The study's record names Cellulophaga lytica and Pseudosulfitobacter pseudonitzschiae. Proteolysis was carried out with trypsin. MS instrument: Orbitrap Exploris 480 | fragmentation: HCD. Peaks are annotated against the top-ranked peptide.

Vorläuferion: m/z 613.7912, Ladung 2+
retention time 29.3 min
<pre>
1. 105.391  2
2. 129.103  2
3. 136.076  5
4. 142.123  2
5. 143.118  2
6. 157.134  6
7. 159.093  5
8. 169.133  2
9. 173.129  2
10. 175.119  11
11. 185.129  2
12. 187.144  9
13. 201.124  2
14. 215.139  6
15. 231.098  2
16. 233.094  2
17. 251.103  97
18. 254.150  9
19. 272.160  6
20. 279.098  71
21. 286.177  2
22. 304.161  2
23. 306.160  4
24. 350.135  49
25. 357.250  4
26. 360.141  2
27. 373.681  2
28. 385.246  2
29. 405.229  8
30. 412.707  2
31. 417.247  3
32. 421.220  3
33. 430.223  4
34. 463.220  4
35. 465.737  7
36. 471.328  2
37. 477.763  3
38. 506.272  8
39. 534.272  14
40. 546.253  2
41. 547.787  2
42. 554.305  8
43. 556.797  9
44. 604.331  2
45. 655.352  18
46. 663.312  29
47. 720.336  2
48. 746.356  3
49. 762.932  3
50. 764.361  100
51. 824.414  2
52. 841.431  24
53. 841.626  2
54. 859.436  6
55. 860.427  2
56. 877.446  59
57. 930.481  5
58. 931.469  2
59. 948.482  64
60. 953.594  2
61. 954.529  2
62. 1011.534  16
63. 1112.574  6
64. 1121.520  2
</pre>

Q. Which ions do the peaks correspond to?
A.
- 175.119: y1 +R
- 306.160: y2 +M
- 405.229: y3 +V
- 534.272: y4 +E
- 663.312: y5 +E
- 764.361: y6 +T
- 877.446: y7 +L
- 948.482: y8 +A
- 279.098: b2 +DY
- 350.135: b3 +A
- 463.220: b4 +L
- 746.356: y6-H2O
- 373.681: y6-H2O++
- 859.436: y7-H2O
- 860.427: y7-NH3
- 430.223: y7-H2O++
- 930.481: y8-H2O
- 465.737: y8-H2O++
- 546.253: b5-H2O
- 251.103: a2
- 157.134: internal AL-CO
- 185.129: internal AL
- 231.098: internal TE
- 286.177: internal ALT
- 360.141: internal TEE
- 136.076: immonium Y

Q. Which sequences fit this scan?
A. DYALTEEVMR
Est. probability: 99%
Probably co-isolated: LTGLWTHLER/2 at m/z 613.34, with b2 215.139, b3 272.160, y2 304.161, b4 385.246, y3 417.247, y4 554.305, y5 655.352, y6 841.431, y8 1011.534